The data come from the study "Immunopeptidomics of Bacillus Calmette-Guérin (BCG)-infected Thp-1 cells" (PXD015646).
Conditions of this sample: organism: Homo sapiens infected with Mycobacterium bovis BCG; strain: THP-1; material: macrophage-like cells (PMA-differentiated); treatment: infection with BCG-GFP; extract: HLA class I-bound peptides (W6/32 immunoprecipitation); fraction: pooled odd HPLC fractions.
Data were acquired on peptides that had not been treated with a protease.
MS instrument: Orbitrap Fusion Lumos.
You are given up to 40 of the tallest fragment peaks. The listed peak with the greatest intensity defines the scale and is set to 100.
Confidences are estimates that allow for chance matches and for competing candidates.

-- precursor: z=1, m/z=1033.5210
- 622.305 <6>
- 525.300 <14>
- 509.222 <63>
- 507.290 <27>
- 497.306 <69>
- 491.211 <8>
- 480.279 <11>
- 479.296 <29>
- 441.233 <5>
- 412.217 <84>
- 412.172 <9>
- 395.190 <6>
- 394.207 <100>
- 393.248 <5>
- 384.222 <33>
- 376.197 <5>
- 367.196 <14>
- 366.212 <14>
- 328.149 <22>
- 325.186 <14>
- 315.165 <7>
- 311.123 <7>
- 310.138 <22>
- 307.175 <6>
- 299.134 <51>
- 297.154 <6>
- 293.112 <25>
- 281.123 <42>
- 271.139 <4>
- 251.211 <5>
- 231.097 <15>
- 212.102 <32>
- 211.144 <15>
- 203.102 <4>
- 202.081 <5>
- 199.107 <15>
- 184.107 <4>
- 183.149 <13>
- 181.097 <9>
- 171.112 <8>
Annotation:
y2 +EY: 311.123
y3 +T: 412.172
y4 +P: 509.222
y5 +L: 622.305
b2 +LP: 211.144
b3 +N: 325.186
b4 +S: 412.217
b5 +L: 525.300
y2-H2O: 293.112
y4-H2O: 491.211
b4-H2O: 394.207
b4-NH3: 395.190
b5-H2O: 507.290
a2: 183.149
a4: 384.222
a5: 497.306
internal PT-CO: 171.112
internal PT-H2O: 181.097
internal PN-CO: 184.107
internal PT: 199.107
internal NS: 202.081
internal TE-CO: 203.102
internal PN: 212.102
internal TE: 231.097
internal PNS-H2O: 281.123
internal NSL-H2O: 297.154
internal PNS: 299.134
internal PTE-H2O: 310.138
internal NSL: 315.165
internal PTE: 328.149
internal LPTE: 441.233
Putative peptide: LPNSLPTEY
Est. probability: 99%
Other possibilities: n/a
Elemental formula: C47H72N10O16
Calculated monoisotopic mass: 1032.5128 Da
Cleavages seen: 6 of 8
From protein: DNA polymerase eta (POLH, Q9Y253)
Residues the ladder does not order: L1-P2, E8-Y9